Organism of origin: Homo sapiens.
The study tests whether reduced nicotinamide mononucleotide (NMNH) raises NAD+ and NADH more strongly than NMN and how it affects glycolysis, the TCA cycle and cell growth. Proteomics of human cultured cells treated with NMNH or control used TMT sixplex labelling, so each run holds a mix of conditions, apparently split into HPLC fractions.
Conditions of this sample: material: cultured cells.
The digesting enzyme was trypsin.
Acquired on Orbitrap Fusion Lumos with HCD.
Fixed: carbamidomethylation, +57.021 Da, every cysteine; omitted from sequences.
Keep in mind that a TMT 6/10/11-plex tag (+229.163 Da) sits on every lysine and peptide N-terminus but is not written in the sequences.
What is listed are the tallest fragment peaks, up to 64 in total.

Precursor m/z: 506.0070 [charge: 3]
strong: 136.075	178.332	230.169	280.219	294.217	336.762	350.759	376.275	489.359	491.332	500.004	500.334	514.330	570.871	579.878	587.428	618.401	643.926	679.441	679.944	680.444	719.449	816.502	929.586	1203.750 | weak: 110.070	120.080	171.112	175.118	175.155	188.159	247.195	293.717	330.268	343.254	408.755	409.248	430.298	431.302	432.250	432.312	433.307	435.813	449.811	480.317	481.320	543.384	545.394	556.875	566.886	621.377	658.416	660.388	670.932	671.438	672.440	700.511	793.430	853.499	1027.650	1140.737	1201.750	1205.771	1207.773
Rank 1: KLPTELK (low, 55%) / KLPTLEK (very low, 20%)
The order of two neighbouring residues is in doubt.
Measured neutral mass: 1514.999 Da
Peak annotations for the leading candidate: intact tag at 230.169; b1^2 at 294.217; b2^2 at 350.759; y1 at 376.275; y5^2 at 408.755; b4^2 at 449.811; y2 at 489.359; p-H2O^3 at 500.004; p-NH3^3 at 500.334; b5^2 at 514.330; b6^2 at 570.871; b1 at 587.428; y3 at 618.401; b2 at 700.511; y4 at 719.449; y5 at 816.502; y6 at 929.586; b5 at 1027.650; b6 at 1140.737